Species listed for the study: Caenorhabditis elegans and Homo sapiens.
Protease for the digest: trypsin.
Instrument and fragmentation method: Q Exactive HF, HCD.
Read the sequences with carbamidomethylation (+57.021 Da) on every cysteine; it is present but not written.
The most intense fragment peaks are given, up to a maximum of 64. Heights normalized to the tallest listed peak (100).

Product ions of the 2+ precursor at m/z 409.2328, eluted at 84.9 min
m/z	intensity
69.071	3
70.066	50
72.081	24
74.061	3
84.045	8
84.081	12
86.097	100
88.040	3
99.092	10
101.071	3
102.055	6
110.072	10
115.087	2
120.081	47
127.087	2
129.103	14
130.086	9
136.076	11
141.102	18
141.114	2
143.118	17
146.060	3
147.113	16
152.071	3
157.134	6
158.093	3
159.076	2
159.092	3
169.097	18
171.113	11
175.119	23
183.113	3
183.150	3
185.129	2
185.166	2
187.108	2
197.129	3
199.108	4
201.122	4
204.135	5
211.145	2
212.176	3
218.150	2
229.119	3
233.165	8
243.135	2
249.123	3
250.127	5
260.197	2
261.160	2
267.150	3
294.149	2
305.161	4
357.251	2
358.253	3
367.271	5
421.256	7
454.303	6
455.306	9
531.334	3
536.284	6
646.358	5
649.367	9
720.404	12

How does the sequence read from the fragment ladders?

In neutral form, the 2+ precursor at m/z 409.2328 has a mass of 816.451 Da.

Stepping through the y ions from the C-terminus, beginning from water plus a proton (19.018):
y1 175.119: +156.101 = R
y3 421.256: +246.137 = a mass that would fit F + V
y4 536.284: +115.028 = D
y5 649.367: +113.083 = L/I
y6 720.404: +71.037 = A
MH+ - last y ion: 97.05 = P

From these steps alone: PALD[246.137 Da]R. L = Leu or Ile.

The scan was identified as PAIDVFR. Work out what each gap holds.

- VF: calculated 246.137, observed 246.137
Whole peptide: calculated 816.449 Da, measured 816.451.

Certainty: 0.98
Fragment ions:
* 175.119 = y1
* 421.256 = y3
* 536.284 = y4
* 649.367 = y5
* 720.404 = y6
* 169.097 = b2
* 158.093 = y1-NH3
* 305.161 = y2-NH3
* 141.102 = a2
* 157.134 = internal AI-CO
* 185.129 = internal AI
* 201.122 = internal ID-CO
* 229.119 = internal ID
* 70.066 = immonium P
* 72.081 = immonium V
* 86.097 = immonium L/I
* 88.040 = immonium D
* 120.081 = immonium F